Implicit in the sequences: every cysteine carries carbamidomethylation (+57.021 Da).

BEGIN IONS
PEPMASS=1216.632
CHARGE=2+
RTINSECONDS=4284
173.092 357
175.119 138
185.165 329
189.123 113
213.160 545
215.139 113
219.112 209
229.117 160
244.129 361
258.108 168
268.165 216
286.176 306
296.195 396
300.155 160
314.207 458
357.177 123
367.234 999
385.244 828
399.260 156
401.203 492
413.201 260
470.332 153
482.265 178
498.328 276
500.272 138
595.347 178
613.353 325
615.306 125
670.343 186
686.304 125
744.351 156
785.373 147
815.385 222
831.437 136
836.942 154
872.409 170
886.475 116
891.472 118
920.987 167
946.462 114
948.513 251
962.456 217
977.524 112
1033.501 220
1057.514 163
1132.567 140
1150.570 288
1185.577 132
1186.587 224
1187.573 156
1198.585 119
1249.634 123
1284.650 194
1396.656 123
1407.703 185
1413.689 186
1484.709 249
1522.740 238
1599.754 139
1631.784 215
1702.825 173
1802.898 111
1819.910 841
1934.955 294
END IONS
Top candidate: VLTAIDPSIDSAVSDGKQVEAFAV, probability 90%
Molecular formula: C107H174N26O38 | Monoisotopic mass: 2431.2482 Da | Share of listed intensity explained: 63% | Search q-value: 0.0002 | Protein match: NAD(P)-binding domain-containing protein (PHATRDRAFT_26382, B7FVE3) | Protein's organism: Phaeodactylum tricornutum | Order not fixed by the main ion series: V1-L2, P7-I9, S11-A12, S14-D15, G16-F22, A23-V24
Assigned peaks:
| m/z | ion |
|---|---|
| 173.092 | internal-TA |
| 185.165 | a(2) |
| 189.123 | y(2) |
| 213.160 | b(2) |
| 215.139 | internal-LT |
| 219.112 | internal-AF |
| 229.117 | internal-ID |
| 268.165 | internal-LTA-H2O |
| 286.176 | internal-LTA |
| 296.195 | b(3)-H2O |
| 300.155 | internal-AID |
| 314.207 | b(3) |
| 357.177 | internal-QVE |
| 367.234 | b(4)-H2O |
| 385.244 | b(4) |
| 399.260 | internal-LTAI |
| 401.203 | internal-TAID |
| 413.201 | internal-IDPS |
| 470.332 | a(5) |
| 498.328 | b(5) |
| 595.347 | b(6)-H2O |
| 613.353 | b(6) |
| 948.513 | y(9) |
| 1132.567 | y(11)-H2O |
| 1150.570 | y(11) |
| 1249.634 | y(12) |
| 1407.703 | y(14) |
| 1522.740 | y(15) |
| 1802.898 | y(18)-NH3 |
| 1819.910 | y(18) |
| 1934.955 | y(19) |

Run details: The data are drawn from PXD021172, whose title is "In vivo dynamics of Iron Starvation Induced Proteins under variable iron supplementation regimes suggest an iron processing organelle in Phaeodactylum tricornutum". Sample from Phaeodactylum tricornutum. The sample: material: cells. The proteins were cleaved with trypsin. The instrument in this experiment was Q Exactive Plus.